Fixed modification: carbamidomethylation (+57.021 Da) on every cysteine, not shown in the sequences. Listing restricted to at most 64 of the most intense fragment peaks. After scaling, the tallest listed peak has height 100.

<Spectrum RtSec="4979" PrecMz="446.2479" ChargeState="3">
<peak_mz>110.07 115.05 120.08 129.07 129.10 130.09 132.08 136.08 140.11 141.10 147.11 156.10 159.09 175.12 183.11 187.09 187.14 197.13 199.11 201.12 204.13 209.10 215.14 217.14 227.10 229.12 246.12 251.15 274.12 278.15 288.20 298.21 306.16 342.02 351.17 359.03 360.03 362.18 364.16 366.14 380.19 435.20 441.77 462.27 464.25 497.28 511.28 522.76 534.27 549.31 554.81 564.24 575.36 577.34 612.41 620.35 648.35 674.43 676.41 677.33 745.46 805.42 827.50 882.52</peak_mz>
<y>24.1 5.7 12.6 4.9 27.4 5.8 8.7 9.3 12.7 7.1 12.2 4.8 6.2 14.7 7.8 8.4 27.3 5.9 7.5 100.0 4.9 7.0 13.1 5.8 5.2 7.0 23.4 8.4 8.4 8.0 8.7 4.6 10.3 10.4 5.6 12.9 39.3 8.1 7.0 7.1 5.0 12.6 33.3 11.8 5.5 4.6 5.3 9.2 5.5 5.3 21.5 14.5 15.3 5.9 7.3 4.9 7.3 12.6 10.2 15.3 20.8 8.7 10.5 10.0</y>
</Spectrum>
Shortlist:
1) DLPEHAVLK[+56.0262]MK 90%
Modifications: propionylation on K9; Molecular formula: C60H101N15O17S; Monoisotopic mass: 1335.7221 Da; Intensity explained: 43%; Cleavages seen: 8 of 10; Species: Homo sapiens; Precursor neutral mass: 1335.722 Da; Order not fixed by the main ion series: D1-L2, P3-E4
Assignments:
mz,ion
110.07,imm(H)
129.10,y1-H2O
130.09,y1-NH3
147.11,y1
201.12,a2
229.12,b2
278.15,y2
364.16,int PEH
435.20,int PEHA
441.77,y7++
462.27,y3
497.28,y8-H2O++
534.27,int PEHAV
554.81,y9++
575.36,y4
674.43,y5
745.46,y6
882.52,y7

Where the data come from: Species listed for the study: Escherichia coli and Homo sapiens. The sample: strain: A549; material: cells; treatment: no fixation; dose: 1 mM labeling reagent; time: 30 min labeling; medium: Ham's F-12K with 10% FBS. The digest was prepared with trypsin. For these measurements the instrument was Orbitrap Eclipse and fragmentation was done by HCD.